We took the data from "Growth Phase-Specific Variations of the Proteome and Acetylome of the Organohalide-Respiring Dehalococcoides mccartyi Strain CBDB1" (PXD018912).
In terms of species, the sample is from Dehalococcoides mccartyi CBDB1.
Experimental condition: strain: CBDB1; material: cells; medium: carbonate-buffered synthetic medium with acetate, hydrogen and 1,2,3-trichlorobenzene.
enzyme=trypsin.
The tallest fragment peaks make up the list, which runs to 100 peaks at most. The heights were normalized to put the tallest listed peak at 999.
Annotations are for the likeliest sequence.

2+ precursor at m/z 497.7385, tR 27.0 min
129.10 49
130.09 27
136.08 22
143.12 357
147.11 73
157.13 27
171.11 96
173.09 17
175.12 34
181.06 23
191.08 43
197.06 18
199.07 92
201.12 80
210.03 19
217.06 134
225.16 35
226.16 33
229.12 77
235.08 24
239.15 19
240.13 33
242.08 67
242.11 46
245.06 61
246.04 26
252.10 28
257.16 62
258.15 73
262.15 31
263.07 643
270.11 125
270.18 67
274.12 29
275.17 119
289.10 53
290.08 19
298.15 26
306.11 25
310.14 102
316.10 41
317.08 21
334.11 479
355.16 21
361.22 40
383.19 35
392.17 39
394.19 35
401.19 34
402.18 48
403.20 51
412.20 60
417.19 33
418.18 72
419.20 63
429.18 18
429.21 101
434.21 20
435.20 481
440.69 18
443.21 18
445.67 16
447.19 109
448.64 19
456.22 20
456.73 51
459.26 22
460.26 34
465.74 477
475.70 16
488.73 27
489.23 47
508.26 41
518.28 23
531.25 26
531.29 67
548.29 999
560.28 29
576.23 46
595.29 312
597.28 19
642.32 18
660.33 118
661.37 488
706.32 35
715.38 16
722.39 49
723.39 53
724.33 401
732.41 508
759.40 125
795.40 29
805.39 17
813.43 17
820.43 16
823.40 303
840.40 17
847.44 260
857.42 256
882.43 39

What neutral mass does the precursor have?
993.462 Da, i.e. (m/z − 1.00728) × 2.

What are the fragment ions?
{"147.11": "y1 +K", "275.17": "y2 +Q", "435.20": "y3 +C[Carbamidomethyl]", "548.29": "y4 +L", "661.37": "y5 +I", "732.41": "y6 +A", "847.44": "y7 +D", "263.07": "b2 +M[Oxidation]D", "334.11": "b3 +A", "447.19": "b4 +I", "560.28": "b5 +L", "129.10": "y1-H2O", "130.09": "y1-NH3", "257.16": "y2-H2O", "258.15": "y2-NH3", "417.19": "y3-H2O", "418.18": "y3-NH3", "715.38": "y6-NH3", "199.07": "b2-CH4SO", "245.06": "b2-H2O", "270.11": "b3-CH4SO", "316.10": "b3-H2O", "383.19": "b4-CH4SO", "429.18": "b4-H2O", "235.08": "a2", "306.11": "a3", "419.20": "a4", "465.74": "prec-CH4SO++", "488.73": "prec-H2O++", "489.23": "prec-NH3++", "274.12": "int LC[Carbamidomethyl]", "289.10": "int C[Carbamidomethyl]Q", "402.18": "int LC[Carbamidomethyl]Q"}

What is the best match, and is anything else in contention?
M[Oxidation]DAILC[Carbamidomethyl]QK
P(correct): 99%
Other possibilities: none in contention
Another precursor seems to contribute: GIVESM[Oxidation]VSR [z=2] - b2 171.11, y1 175.12, y2 262.15, b3 270.18, y3 361.22, y4 508.26, y5 595.29, y6 724.33, y7 823.40